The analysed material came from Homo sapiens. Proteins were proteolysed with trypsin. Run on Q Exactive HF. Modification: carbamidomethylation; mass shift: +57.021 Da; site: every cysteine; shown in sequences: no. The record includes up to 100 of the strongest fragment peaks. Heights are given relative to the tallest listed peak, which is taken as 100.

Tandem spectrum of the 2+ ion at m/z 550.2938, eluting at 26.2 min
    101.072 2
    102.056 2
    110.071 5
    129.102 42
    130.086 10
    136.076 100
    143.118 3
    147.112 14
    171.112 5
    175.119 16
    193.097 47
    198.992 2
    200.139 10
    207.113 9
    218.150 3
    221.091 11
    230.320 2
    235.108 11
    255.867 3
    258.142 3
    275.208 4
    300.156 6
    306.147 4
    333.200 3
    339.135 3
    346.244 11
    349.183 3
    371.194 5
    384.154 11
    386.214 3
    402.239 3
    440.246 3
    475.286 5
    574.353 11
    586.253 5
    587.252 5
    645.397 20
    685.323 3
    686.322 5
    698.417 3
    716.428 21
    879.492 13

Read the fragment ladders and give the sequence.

The precursor at m/z 550.2938 with charge 2+ has a neutral mass of 1098.573 Da.

y series from the C-terminal end, starting value H2O + H+ (19.018):
y1 147.112: +128.094 = K
y2 275.208: +128.096 = K
y3 346.244: +71.036 = A
y4 475.286: +129.042 = E
y5 574.353: +99.067 = V
y6 645.397: +71.044 = A
y7 716.428: +71.031 = A
y8 879.492: +163.064 = Y
Intact peptide (MH+) less the final y ion: 220.09 = a gap that may be G + Y (this step gives no order)

b fragments, read from the N-terminus, starting with one proton (1.007):
b2 221.091: +220.084 = a gap that may be G + Y (this step gives no order)
b3 384.154: +163.063 = Y

The steps fix (220.084 Da)YAAVEAKK, where a mass stands for residues that they leave open.

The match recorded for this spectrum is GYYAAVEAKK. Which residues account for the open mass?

220.084 = GY (calculated 220.085)
The peptide's calculated mass is 1098.571 Da.

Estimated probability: 0.99
Fragment annotation: 102.06 [imm(E)], 129.10 [y1-H2O], 130.09 [y1-NH3], 136.08 [imm(Y)], 143.12 [int(AV-CO)], 147.11 [y1], 171.11 [int(AV)], 193.10 [a2], 200.14 [int(AK)], 207.11 [int(YA-CO)], 221.09 [b2], 235.11 [int(YA)], 275.21 [y2], 300.16 [int(AVE)], 306.15 [int(YAA)], 346.24 [y3], 371.19 [int(AAVE)], 384.15 [b3], 440.25 [y8²⁺], 475.29 [y4], 574.35 [y5], 645.40 [y6], 698.42 [y7-H2O], 716.43 [y7], 879.49 [y8]